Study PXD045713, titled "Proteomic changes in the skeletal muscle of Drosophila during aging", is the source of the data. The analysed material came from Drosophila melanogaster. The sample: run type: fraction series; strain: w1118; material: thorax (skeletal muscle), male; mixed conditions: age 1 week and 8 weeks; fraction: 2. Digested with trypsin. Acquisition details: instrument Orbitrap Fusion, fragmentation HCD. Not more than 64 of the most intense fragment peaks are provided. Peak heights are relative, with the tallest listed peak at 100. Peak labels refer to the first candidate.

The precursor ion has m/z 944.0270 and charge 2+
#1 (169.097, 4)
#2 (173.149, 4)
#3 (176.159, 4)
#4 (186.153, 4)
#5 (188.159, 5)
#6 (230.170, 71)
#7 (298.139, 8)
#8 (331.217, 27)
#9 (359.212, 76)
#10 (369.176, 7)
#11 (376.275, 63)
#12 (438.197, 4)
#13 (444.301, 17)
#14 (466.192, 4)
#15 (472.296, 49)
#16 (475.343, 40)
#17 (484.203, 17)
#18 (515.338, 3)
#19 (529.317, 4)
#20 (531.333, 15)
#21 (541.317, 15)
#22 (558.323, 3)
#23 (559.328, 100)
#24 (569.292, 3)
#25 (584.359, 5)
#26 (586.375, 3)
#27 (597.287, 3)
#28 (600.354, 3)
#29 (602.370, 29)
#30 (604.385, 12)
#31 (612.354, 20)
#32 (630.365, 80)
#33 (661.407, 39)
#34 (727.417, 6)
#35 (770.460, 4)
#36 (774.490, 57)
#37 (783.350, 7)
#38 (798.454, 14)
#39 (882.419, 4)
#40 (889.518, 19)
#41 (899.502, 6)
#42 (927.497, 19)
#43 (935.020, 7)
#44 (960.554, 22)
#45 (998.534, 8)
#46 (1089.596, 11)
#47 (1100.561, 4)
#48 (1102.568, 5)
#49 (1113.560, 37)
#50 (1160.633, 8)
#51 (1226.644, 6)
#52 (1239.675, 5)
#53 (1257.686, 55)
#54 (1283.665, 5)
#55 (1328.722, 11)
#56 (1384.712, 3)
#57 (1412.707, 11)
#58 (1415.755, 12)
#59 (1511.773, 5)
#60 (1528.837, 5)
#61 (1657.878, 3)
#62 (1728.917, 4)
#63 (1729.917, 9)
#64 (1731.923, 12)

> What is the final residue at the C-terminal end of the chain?
K, that is, lysine.

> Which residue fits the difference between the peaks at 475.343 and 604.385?
gap=129.042; residue=glutamate (E); residue mass=129.043

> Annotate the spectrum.
169.097 = internal AP | 230.170 = tag ion | 298.139 = internal PAE | 331.217 = a1 | 359.212 = b1 | 369.176 = internal APAE | 376.275 = y1 | 444.301 = a2 | 472.296 = b2 | 475.343 = y2 | 484.203 = internal PAEAD | 531.333 = a3 | 541.317 = b3-H2O | 559.328 = b3 | 586.375 = y3-H2O | 597.287 = internal PAEADL | 602.370 = a4 | 604.385 = y3 | 612.354 = b4-H2O | 630.365 = b4 | 661.407 = y4 | 727.417 = b5 | 770.460 = a6 | 774.490 = y5 | 798.454 = b6 | 889.518 = y6 | 899.502 = a7 | 927.497 = b7 | 935.020 = precursor-H2O^2 | 960.554 = y7 | 998.534 = b8 | 1089.596 = y8 | 1113.560 = b9 | 1160.633 = y9 | 1226.644 = b10 | 1239.675 = y10-H2O | 1257.686 = y10 | 1283.665 = b11 | 1328.722 = y11 | 1384.712 = a12 | 1412.707 = b12 | 1415.755 = y12 | 1511.773 = b13 | 1528.837 = y13

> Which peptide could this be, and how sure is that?
[TMT6plex]-ELSAPAEADLGEVK[TMT6plex], very strong, 99%